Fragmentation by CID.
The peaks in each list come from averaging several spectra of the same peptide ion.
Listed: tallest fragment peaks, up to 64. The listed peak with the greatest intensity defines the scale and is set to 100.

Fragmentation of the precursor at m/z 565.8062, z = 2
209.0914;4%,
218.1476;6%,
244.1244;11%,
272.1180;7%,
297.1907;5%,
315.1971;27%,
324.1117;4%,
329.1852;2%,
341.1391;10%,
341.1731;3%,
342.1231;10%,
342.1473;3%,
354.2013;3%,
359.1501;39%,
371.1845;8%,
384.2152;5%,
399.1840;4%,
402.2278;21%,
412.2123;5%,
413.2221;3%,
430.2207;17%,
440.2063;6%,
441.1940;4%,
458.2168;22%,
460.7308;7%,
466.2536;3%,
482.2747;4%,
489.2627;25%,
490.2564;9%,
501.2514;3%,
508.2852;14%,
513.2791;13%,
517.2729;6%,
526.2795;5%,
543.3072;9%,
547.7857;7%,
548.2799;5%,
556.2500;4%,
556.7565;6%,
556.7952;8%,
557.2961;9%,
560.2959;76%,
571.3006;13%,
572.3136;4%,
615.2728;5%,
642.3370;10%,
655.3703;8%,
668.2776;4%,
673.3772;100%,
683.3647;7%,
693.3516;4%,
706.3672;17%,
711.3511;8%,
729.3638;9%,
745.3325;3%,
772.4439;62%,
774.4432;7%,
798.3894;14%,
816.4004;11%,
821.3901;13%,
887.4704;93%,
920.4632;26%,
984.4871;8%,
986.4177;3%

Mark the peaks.
218.1476 → y2+
315.1971 → y3+
402.2278 → y4+
489.2627 → y5+
560.2959 → y6+
673.3772 → y7+
772.4439 → y8+
887.4704 → y9+
508.2852 → y10++
244.1244 → b2+
359.1501 → b3+
458.2168 → b4+
571.3006 → b5+
642.3370 → b6+
729.3638 → b7+
816.4004 → b8+
984.4871 → b10+
297.1907 → y3-H2O+
384.2152 → y4-H2O+
655.3703 → y7-H2O+
341.1391 → b3-H2O+
342.1231 → b3-NH3+
440.2063 → b4-H2O+
441.1940 → b4-NH3+
711.3511 → b7-H2O+
798.3894 → b8-H2O+
430.2207 → a4+
543.3072 → a5+
556.7952 → prec-H2O++
272.1180 → internal SSP
342.1473 → b3-H2O+ isotope
557.2961 → prec-H2O++ isotope
572.3136 → b5+ isotope

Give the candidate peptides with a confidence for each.
DKDVLASSPAK - confident

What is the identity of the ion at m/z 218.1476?
At m/z 218.1476 the ion is y2+, which denotes the last 2 residues (AK), charge 1+.

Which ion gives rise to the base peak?
m/z 673.3772 is due to y7+, that is, the last 7 residues (LASSPAK), charge 1+.

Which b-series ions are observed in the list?
b2, b3, b4, b5, b6, b7, b8 and b10.